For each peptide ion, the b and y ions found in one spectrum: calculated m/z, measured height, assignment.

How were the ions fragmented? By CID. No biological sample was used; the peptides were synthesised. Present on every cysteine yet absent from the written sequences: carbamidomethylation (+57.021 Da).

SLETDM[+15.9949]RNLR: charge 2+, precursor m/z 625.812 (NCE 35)
201.123	4	b2
288.203	4	y2
330.166	8	b3
353.195	100	y5^2
402.246	10	y3
410.708	2	y6^2
461.232	31	y7^2
525.753	41	y8^2
546.241	10	b5
558.347	8	y4
582.296	12	y9^2
705.382	10	y5
849.377	6	b7
921.457	10	y7
963.420	6	b8
1050.500	6	y8
1076.504	10	b9

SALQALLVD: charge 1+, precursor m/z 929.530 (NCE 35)
471.256	1	b5
584.340	10	b6
697.424	35	b7
771.461	2	y7
796.493	100	b8

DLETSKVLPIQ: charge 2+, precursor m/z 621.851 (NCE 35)
229.118	3	b2
260.160	2	y2
357.213	64	y3
358.161	10	b3
459.209	3	b4
470.297	8	y4
492.274	2	b9^2
507.795	3	y9^2
546.241	2	b5
548.816	2	b10^2
569.366	3	y5
674.336	2	b6
697.461	4	y6
773.404	8	b7
784.493	6	y7
885.540	11	y8
886.488	100	b8
1014.583	5	y9
1096.625	15	b10

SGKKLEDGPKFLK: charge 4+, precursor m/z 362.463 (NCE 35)
145.061	3	b2
147.113	10	y1
204.136	13	y3^2
215.131	1	b6^3
257.671	4	b5^2
260.197	10	y2
273.156	3	b3
304.831	1	b9^3
316.710	3	y5^2
322.192	3	b6^2
345.221	100	y6^2
347.529	12	b10^3
349.534	15	y9^3
379.706	48	b7^2
392.233	3	y10^3
396.552	16	b11^3
401.251	5	b4
402.734	11	y7^2
407.265	25	y3
408.217	16	b8^2
434.247	33	b12^3
434.931	19	y11^3
453.938	51	y12^3
456.743	9	b9^2
467.256	13	y8^2
514.335	3	b5
520.790	21	b10^2
523.798	9	y9^2
535.360	2	y4
587.845	5	y10^2
594.325	11	b11^2
643.377	3	b6
758.404	2	b7
815.426	2	b8

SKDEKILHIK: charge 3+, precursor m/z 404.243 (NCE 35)
130.602	5	y2^2
147.113	5	y1
199.132	8	y3^2
216.134	23	b2
255.674	3	y4^2
260.197	8	y2
294.653	5	b5^2
312.216	21	y5^2
331.161	82	b3
351.195	14	b6^2
376.263	12	y6^2
397.256	12	y3
440.784	100	y7^2
460.204	5	b4
476.267	15	b8^2
498.298	40	y8^2
510.340	34	y4
532.809	37	b9^2
562.345	3	y9^2
588.299	15	b5
623.424	19	y5
701.383	1	b6

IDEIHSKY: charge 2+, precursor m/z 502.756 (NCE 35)
182.081	38	y1
229.118	45	b2
267.637	2	y4^2
304.656	1	b5^2
310.176	14	y2
324.179	3	y5^2
348.172	3	b6^2
358.161	41	b3
388.701	34	y6^2
397.208	43	y3
412.219	100	b7^2
446.214	55	y7^2
471.245	27	b4

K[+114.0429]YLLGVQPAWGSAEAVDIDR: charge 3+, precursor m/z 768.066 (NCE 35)
290.146	5	y2
345.203	1	b5^2
394.737	2	b6^2
403.230	8	y3
406.208	2	b2
444.725	2	y8^2
458.766	5	b7^2
488.241	1	y9^2
507.293	4	b8^2
516.751	3	y10^2
518.257	44	y4
519.293	12	b3
542.811	8	b9^2
609.791	24	y11^2
617.325	37	y5
632.377	13	b4
635.851	28	b10^2
645.310	2	y12^2
664.362	13	b11^2
688.362	33	y6
689.398	14	b5
693.836	100	y13^2
707.878	12	b12^2
743.396	29	b13^2
757.865	7	y14^2
788.466	33	b6
807.917	15	b14^2
817.405	44	y7
835.910	8	y16^2
843.436	34	b15^2
888.442	15	y8
892.970	25	b16^2
916.525	59	b7
948.994	2	y18^2
950.484	10	b17^2
975.474	17	y9
1007.026	4	b18^2
1013.578	2	b8
1030.526	1	y19^2
1032.496	61	y10
1064.539	7	b19^2
1084.615	17	b9
1218.575	13	y11
1270.694	3	b10
1289.612	1	y12
1327.716	1	b11
1386.665	7	y13

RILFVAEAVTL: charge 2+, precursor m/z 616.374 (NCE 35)
233.150	20	y2
332.218	2	y3
383.277	2	b3
403.255	3	y4
415.250	2	b7^2
450.769	15	b8^2
500.303	34	b9^2
530.345	3	b4
532.298	4	y5
550.827	100	b10^2
603.335	4	y6
629.413	6	b5
700.450	7	b6
702.403	1	y7
829.493	11	b7
849.472	1	y8
900.530	14	b8
999.599	55	b9
1100.646	1	b10

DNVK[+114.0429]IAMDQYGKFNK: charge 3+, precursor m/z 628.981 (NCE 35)
230.077	14	b2
261.156	1	y2
329.146	5	b3
378.706	3	y6^2
408.224	5	y3
442.735	9	y7^2
443.726	1	b7^2
500.248	9	y8^2
536.319	5	y4
565.769	14	y9^2
571.283	8	b4
593.341	11	y5
601.287	46	y10^2
657.829	100	y11^2
684.367	5	b5
739.359	4	b12^2
755.405	4	b6
756.404	9	y6
778.898	72	y12^2
812.893	1	b13^2
828.432	35	y13^2
869.914	3	b14^2
884.462	9	y7
885.454	14	y14^2
886.445	8	b7
999.489	3	y8
1001.472	3	b8
1129.531	1	b9
1201.567	1	y10